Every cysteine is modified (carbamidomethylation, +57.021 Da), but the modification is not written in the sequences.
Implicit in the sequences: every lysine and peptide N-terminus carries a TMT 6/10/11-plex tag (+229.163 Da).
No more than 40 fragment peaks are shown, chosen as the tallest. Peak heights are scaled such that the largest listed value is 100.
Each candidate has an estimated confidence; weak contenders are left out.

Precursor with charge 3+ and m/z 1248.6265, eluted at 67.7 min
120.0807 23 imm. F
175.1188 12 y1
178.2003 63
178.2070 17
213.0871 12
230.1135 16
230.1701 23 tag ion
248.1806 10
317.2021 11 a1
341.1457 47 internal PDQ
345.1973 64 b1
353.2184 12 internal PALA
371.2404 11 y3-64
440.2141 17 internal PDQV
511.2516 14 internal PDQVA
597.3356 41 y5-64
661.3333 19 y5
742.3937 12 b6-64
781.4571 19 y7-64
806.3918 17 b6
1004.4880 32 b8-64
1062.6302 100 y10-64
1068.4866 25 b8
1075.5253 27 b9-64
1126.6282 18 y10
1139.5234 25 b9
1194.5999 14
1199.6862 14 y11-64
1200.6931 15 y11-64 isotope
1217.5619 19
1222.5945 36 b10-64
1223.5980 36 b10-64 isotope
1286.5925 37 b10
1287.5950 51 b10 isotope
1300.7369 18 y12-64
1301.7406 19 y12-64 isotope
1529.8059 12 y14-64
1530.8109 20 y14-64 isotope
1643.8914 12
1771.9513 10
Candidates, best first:
#1 DGM[+15.9949]GTVFDAFPDQVAIQLNDTHPALAIPELM[+15.9949]R (90%)
PTMs: oxidation on M3 and oxidation on M31 | Calculated monoisotopic mass: 3742.8538 Da | Bonds covered: 8 of 31 | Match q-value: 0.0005 | Source protein: Glycogen phosphorylase, liver form (Pygl, Q9ET01) | Neutral mass: 3742.858 Da | Residues the ladder does not order: G2-V6, F7-D8, P11-H22, P23-I27, P28-M31

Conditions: The sample material stems from Mus musculus. Experimental condition: run type: fraction series; material: liver; genotype: Hlcs floxed; time: 24 h fasted; tmt mix: eGFP-injected control and iCre-injected Hlcs liver knockout; fraction: 2. Enzyme used for proteolysis: trypsin. For these measurements the instrument was Orbitrap Fusion Lumos and fragmentation was done by HCD.